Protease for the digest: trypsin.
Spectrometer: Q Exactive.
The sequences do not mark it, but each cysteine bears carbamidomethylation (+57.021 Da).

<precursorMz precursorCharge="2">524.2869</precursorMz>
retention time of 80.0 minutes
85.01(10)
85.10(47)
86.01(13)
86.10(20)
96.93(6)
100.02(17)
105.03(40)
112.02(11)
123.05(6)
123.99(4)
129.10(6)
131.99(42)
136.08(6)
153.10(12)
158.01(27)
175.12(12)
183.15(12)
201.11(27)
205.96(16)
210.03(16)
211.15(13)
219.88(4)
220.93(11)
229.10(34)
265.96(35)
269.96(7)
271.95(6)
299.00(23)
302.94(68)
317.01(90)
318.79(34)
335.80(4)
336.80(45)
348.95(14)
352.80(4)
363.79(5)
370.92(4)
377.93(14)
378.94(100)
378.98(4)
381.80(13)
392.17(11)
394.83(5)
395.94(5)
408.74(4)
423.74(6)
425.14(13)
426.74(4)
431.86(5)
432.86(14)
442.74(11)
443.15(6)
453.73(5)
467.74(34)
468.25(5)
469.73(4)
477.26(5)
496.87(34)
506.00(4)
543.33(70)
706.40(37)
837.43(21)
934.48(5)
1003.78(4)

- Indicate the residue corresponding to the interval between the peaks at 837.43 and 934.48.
  It works out to 97.05, which fits proline (P) (residue mass 97.05).

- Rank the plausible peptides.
  LPMYPATVR (confidence 0.99)

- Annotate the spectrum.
  y1 = 175.12, y5 = 543.33, y6 = 706.40, y7 = 837.43, y8 = 934.48, y8^2 = 467.74, b2 = 211.15, a2 = 183.15, L/I immonium = 86.10, Y immonium = 136.08